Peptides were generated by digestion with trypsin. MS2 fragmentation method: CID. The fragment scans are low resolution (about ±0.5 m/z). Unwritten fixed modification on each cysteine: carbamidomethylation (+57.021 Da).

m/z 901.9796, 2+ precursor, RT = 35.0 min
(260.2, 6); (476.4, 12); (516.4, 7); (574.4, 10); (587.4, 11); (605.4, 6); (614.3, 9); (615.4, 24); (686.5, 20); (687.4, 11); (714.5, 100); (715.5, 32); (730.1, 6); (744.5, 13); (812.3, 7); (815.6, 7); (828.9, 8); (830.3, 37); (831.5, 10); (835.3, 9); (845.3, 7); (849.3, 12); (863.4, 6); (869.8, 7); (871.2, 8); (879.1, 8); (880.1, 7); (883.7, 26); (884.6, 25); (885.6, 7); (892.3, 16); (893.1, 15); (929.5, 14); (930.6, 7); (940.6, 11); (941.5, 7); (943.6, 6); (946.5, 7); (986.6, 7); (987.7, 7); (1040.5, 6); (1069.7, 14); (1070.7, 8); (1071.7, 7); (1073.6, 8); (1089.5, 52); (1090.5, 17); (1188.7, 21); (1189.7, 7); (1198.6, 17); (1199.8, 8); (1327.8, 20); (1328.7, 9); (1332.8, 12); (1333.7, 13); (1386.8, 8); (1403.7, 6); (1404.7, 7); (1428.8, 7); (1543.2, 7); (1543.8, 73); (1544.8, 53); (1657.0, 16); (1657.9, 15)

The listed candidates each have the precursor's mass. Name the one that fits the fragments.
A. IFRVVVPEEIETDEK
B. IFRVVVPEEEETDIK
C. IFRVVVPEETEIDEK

It's B: IFRVVVPEEEETDIK. Matched b and y ions stand at 13 for A, 20 for B and 13 for C.

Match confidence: secure, 99%
Peak identities:
260.2: y2
476.4: y4
605.4: y5
863.4: y7
1089.5: y9
1188.7: y10
1386.8: y12
516.4: b4
615.4: b5
714.5: b6
940.6: b8
1069.7: b9
1198.6: b10
1327.8: b11
1428.8: b12
1543.8: b13
1657.0: b14
587.4: a5
686.5: a6
715.5: b6 isotope
941.5: b8 isotope
1070.7: b9 isotope
1090.5: y9 isotope
1189.7: y10 isotope
1199.8: b10 isotope
1328.7: b11 isotope
1544.8: b13 isotope
1657.9: b14 isotope